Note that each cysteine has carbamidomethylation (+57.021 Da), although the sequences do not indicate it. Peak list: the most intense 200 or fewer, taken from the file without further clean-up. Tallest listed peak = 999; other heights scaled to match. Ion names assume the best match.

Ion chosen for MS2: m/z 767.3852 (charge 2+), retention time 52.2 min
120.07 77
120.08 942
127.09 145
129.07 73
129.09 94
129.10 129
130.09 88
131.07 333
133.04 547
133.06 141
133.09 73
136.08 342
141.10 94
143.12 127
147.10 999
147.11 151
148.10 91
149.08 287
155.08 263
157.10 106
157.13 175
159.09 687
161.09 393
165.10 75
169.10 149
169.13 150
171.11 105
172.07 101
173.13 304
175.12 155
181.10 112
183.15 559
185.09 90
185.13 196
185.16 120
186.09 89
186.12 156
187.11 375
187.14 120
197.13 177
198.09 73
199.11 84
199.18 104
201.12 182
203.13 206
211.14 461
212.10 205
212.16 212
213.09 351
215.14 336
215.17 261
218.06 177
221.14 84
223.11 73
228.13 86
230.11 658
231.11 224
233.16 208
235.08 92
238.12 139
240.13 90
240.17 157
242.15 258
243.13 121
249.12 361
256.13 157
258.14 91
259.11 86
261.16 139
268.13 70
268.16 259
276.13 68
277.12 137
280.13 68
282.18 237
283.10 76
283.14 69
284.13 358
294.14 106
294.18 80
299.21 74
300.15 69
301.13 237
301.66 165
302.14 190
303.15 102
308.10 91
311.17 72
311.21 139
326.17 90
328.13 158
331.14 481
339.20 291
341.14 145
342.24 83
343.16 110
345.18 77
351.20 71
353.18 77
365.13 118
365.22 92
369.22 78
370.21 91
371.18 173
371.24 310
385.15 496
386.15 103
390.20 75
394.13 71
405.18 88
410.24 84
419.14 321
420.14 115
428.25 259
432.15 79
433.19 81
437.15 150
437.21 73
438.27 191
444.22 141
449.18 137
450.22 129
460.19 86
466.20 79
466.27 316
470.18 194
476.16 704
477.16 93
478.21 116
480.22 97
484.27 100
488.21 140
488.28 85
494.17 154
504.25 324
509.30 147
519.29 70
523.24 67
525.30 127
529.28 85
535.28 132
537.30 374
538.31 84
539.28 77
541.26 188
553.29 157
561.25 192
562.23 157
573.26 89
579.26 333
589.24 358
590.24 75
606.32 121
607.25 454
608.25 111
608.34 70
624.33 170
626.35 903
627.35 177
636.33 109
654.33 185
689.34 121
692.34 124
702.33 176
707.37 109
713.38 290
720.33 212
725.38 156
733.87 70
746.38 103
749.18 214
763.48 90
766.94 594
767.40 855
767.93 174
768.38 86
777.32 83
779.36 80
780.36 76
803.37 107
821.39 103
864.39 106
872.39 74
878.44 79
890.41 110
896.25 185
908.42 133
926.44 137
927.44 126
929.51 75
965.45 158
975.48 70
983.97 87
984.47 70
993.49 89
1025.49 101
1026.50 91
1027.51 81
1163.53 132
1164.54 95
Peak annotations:
m/z 161.09: y2+ +AA
m/z 428.25: y5+ +GPL
m/z 626.35: y7+ +PT
m/z 713.38: y8+ +S
m/z 277.12: b2+ +EF
m/z 437.15: b3+ +C
m/z 494.17: b4+ +G
m/z 607.25: b5+ +L
m/z 720.33: b6+ +I
m/z 821.39: b7+ +T
m/z 908.42: b8+ +S
m/z 1163.53: b11+ +PTG
m/z 608.34: y7-H2O+
m/z 259.11: b2-H2O+
m/z 419.14: b3-H2O+
m/z 476.16: b4-H2O+
m/z 589.24: b5-H2O+
m/z 702.33: b6-H2O+
m/z 803.37: b7-H2O+
m/z 890.41: b8-H2O+
m/z 249.12: a2+
m/z 579.26: a5+
m/z 692.34: a6+
m/z 238.12: PTG-H2O internal
m/z 256.13: PTG internal
m/z 268.16: GPL internal
m/z 282.18: PLA internal
m/z 331.14: CGL internal
m/z 339.20: GPLA internal
m/z 343.16: SPTG internal
m/z 353.18: PTGP internal
m/z 365.13: FCG internal
m/z 444.22: CGLI internal
m/z 466.27: PTGPL internal
m/z 478.21: FCGL internal
m/z 537.30: PTGPLA internal
m/z 120.08: F immonium
m/z 133.04: C(cam) immonium
m/z 420.14: b3-H2O+ iso1
m/z 538.31: PTGPLA internal iso1
m/z 590.24: b5-H2O+ iso1
m/z 608.25: b5+ iso1
m/z 627.35: y7+ iso1
Suggested sequence: EFCGLITSPTGPLAA, probability 0.99
Modified residues: only the fixed ones
Formula: C68H108N16O22S
Precursor error: +0.9 ppm
Bond coverage: 10 of 14
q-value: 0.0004
Protein match: Mucin-2 (Fcgbpl1, E9PVG8)
Protein's organism: Mus musculus
Measured neutral mass: 1532.756 Da
Cleavage: one end was not made by the enzyme

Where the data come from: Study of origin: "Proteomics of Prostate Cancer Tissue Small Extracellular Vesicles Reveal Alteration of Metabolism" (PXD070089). Sample species: Mus musculus. The digestion used trypsin. Instrument: Q Exactive HF (fragmentation by HCD).